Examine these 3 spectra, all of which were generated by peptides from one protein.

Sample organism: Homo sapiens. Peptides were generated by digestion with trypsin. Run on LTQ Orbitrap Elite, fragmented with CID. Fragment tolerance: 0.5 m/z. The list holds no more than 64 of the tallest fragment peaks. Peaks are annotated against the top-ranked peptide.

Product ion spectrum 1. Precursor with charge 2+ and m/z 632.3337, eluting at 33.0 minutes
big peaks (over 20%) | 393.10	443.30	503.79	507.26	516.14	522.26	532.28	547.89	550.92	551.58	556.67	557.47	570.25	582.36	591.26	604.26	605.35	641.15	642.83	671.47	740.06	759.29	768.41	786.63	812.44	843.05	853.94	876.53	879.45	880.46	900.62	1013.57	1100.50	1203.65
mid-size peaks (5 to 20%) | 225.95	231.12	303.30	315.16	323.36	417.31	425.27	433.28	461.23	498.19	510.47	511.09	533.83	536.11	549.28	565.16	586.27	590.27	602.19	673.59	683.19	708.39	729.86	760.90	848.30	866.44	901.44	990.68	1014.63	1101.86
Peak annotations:
315.16  y3 +PAK
443.30  y4 +K
556.67  y5 +L
671.47  y6 +D
786.63  y7 +D
900.62  y8 +N
1013.57  y9 +L
507.26  y9^2+
550.92  y10^2+ +S
708.39  b6
425.27  y4-H2O
461.23  b4-NH3
1100.50  y10 or b10-NH3
901.44  y8 13C
1014.63  y9 13C
Possible identities:
- YSLNDDLKPAK (firm)

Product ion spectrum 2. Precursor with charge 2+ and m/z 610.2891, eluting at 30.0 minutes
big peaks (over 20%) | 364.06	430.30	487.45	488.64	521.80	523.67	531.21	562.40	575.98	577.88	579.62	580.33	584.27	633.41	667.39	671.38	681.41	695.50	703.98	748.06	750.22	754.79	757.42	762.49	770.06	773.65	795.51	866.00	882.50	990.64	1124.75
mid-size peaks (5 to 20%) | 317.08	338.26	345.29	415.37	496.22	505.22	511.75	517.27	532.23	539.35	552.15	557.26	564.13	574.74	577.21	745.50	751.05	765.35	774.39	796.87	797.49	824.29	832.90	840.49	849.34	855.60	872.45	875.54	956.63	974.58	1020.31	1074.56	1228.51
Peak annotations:
338.26  y2 +YR
562.40  y4 +SH
633.41  y5 +A
762.49  y6 +E
875.54  y7 +I
990.64  y8 +D
345.29  b3 +TQD
745.50  b7
882.50  b8 +H
430.30  a4
Possible identities:
- TQDIEASHYR (firm)

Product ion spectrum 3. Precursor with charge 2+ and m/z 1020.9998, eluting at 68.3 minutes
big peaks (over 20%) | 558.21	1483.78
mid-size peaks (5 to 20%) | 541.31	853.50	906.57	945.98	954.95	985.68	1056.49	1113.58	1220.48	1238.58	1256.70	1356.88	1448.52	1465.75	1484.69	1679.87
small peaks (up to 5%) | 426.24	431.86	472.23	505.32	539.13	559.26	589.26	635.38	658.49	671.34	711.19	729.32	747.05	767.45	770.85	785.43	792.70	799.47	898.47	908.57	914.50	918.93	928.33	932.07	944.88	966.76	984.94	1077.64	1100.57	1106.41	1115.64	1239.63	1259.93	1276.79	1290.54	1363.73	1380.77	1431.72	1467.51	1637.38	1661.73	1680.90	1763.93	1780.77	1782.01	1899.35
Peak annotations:
558.21  y5
671.34  y6 +I
785.43  y7 +N
898.47  y8 +I
985.68  y9 +S
1113.58  y10 +Q
1276.79  y11 +Y
1363.73  y12 +S
928.33  b8
1056.49  b9 +Q
1256.70  b11 +SI
1483.78  b13 +NI
1679.87  b15 +PV
1780.77  b16 +T
954.95  b17^2+ +Q
541.31  y5-NH3
767.45  y7-H2O
589.26  b5-H2O
1238.58  b11-H2O
1465.75  b13-H2O
1661.73  b15-H2O
1763.93  b16-NH3
945.98  b17-H2O^2+
1115.64  a10
559.26  y5 13C
1484.69  b13 13C
1680.90  b15 13C
Possible identities:
- EKFSDASYQSINIPVTQN (firm)

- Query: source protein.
  Complement C5 (C5, P01031).